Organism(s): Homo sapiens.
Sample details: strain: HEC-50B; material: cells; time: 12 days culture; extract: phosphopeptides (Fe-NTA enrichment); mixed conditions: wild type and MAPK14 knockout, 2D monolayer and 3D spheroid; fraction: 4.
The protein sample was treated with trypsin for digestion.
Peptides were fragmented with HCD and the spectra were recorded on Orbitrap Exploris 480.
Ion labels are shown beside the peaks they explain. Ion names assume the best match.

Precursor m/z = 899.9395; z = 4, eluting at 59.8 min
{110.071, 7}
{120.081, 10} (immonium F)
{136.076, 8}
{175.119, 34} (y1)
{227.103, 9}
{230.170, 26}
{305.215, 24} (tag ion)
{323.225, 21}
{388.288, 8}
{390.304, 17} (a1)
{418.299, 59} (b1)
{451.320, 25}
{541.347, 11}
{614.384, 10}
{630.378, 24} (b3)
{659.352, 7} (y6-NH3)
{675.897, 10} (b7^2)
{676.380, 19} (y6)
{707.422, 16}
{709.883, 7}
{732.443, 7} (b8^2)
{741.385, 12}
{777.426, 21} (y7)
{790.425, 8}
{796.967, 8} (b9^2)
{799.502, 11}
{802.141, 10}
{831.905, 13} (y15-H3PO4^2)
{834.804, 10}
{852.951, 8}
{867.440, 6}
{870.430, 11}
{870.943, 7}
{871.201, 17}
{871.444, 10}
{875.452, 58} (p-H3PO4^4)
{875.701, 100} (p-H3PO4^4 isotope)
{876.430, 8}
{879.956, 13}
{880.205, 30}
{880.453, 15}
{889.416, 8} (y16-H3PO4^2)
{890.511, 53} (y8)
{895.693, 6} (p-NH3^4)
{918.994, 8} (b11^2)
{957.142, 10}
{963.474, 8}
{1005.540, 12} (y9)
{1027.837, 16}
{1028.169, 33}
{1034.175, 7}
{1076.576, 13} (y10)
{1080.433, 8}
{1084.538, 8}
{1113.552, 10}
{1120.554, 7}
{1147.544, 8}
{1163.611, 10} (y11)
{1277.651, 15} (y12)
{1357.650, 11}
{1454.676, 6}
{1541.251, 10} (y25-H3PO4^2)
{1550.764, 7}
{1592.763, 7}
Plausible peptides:
1) (+304.21)-LPDSSNK(+304.21)IEEDRC(+57.02)S(+79.97)NSADITGPSFIR | very likely
Mods: a TMTpro tag on the N-terminus, a TMTpro tag on K7, carbamidomethylation on C13 and phosphorylation on S14
Molecular formula: C136[13C]14H245N38[15N]4O55PS
Calculated mass: 3595.7475 Da
Error: -5.2 ppm
Share of listed intensity explained: 54%
Backbone bonds with an ion: 14 of 25
Source protein: Rho GTPase-activating protein 29 (ARHGAP29, Q52LW3)
Protein positions: 506-531
Protein's organism: Homo sapiens
Neutral mass: 3595.729 Da